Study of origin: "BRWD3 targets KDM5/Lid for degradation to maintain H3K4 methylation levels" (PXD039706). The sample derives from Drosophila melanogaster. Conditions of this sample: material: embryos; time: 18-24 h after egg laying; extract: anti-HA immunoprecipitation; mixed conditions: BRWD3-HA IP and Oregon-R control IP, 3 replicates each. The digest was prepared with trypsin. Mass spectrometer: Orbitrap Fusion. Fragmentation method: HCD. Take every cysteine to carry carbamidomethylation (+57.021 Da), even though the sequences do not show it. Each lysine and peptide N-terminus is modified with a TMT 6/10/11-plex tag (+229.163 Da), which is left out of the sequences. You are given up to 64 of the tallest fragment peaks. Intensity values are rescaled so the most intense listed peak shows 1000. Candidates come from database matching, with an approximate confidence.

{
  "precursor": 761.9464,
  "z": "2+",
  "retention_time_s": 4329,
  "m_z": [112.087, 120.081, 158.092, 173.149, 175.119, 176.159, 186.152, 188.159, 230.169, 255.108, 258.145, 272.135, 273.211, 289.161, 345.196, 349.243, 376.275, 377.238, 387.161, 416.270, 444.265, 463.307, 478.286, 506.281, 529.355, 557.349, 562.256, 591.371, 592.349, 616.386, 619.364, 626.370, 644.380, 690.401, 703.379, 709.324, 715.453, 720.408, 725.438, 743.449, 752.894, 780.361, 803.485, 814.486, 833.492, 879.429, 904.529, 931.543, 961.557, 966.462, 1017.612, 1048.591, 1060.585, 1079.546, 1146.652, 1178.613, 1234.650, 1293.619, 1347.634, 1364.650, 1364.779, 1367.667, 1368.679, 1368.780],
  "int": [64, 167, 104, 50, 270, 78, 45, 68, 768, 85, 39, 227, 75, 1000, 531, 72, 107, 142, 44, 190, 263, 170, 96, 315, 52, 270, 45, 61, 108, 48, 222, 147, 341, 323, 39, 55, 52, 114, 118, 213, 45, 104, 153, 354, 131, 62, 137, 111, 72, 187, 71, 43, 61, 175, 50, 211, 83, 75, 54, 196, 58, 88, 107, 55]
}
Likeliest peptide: FELALQESK 0.99
Molecular formula: C64[13C]8H117N13[15N]2O20 | Calculated mass: 1521.8808 Da | Mass error: -1.7 ppm | Intensity explained: 35% | Backbone bonds with an ion: 8 of 8 | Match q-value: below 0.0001 | Protein's organism: Drosophila melanogaster | Order not shown by the fragments: none
Peaks accounted for: imm F at 120.081 | intact tag at 230.169 | a1+ at 349.243 | y1+ at 376.275 | b1+ at 377.238 | y2+ at 463.307 | a2+ at 478.286 | b2+ at 506.281 | a3+ at 591.371 | y3+ at 592.349 | b3+ at 619.364 | b4+ at 690.401 | y4-NH3+ at 703.379 | y4+ at 720.408 | b5+ at 803.485 | y5+ at 833.492 | y6+ at 904.529 | b6+ at 931.543 | y7+ at 1017.612 | b7+ at 1060.585 | y8+ at 1146.652